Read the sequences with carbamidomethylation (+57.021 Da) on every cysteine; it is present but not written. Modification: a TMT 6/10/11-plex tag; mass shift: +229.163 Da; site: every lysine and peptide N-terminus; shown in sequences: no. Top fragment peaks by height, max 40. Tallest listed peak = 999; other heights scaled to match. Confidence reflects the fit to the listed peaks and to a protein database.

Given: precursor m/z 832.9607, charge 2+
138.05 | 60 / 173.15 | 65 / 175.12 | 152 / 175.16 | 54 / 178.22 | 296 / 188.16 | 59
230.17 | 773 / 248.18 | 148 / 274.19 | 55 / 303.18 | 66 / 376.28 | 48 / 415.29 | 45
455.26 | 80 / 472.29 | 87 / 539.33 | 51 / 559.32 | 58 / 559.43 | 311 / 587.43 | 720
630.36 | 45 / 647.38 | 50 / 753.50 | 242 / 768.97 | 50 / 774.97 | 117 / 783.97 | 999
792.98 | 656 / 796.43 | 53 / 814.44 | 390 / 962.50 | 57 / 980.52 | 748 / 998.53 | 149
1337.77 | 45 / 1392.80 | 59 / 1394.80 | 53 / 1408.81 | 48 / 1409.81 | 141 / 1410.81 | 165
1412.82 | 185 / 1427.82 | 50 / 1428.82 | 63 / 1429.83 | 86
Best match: KPS[Phospho]PSASPTVR, firm
Mods: phosphorylation on S3 | Molecular formula: C64[13C]8H124N17[15N]2O23P | Theoretical neutral mass: 1663.9064 Da | Precursor mass error: +0.3 ppm | Intensity explained: 63% | Backbone bonds with an ion: 7 of 10 | Organism: Mus musculus | Observed mass: 1663.907 Da | Residues whose order the peaks leave open: P2-S3, P4-S5, P8-T9
Ions assigned:
- y(1)+, 175.12
- cleaved tag, 230.17
- y(2)+, 274.19
- y(4)-NH3+, 455.26
- y(4)+, 472.29
- y(5)+, 559.32
- a(1)+, 559.43
- b(1)+, 587.43
- y(6)+, 630.36
- b(9)-H3PO4++, 647.38
- b(3)-H3PO4+, 753.50
- parent-H3PO4++, 783.97
- y(8)-H2O+, 796.43
- y(8)+, 814.44
- y(10)-H3PO4+, 980.52

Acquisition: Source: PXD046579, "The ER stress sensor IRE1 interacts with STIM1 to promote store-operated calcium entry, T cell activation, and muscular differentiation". The sample material stems from Mus musculus. The sample: strain: mouse embryonic fibroblasts; material: cells; medium: 25 mM glucose medium; extract: Fe-NTA phosphopeptide enrichment; mixed genotypes: IRE1 knockout and IRE1 knockout with IRE1-HA re-expression. Proteins were cut into peptides with trypsin. Spectra were acquired by HCD fragmentation; the instrument was Orbitrap Fusion Lumos.